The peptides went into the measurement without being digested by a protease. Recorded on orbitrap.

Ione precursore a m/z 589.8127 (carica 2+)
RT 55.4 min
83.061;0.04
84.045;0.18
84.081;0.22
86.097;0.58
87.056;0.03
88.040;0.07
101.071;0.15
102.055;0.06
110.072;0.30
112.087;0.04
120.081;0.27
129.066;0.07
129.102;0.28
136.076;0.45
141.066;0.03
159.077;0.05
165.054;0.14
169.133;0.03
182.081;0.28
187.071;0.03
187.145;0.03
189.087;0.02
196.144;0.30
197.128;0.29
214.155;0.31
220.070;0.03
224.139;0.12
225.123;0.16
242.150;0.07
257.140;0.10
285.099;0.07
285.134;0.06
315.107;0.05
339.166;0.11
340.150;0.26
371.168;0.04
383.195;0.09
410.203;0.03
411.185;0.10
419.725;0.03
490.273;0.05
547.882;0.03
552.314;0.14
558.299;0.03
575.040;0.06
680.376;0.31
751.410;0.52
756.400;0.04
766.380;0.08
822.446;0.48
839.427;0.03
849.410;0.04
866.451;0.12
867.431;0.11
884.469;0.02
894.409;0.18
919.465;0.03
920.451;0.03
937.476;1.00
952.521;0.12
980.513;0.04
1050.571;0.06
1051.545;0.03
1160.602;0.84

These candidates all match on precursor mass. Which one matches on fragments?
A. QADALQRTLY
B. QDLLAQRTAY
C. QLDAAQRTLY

C

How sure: confident, 99%
Ion assignments:
84.045 → imm Q-NH3
86.097 → imm L/I
88.040 → imm D
101.071 → a1+
112.087 → imm R-NH3
136.076 → imm Y
159.077 → DA-CO internal
182.081 → y1+
187.071 → DA internal
214.155 → a2+
224.139 → b2-H2O+
225.123 → b2-NH3+
242.150 → b2+
339.166 → b3-H2O+
340.150 → b3-NH3+
410.203 → b4-H2O+
411.185 → b4-NH3+
490.273 → b9-H2O++
552.314 → y4+
680.376 → y5+
751.410 → y6+
766.380 → b7-NH3+
822.446 → y7+
866.451 → b8-H2O+
867.431 → b8-NH3+
884.469 → b8+
919.465 → y8-H2O+
920.451 → y8-NH3+
937.476 → y8+
980.513 → b9-NH3+
1050.571 → y9+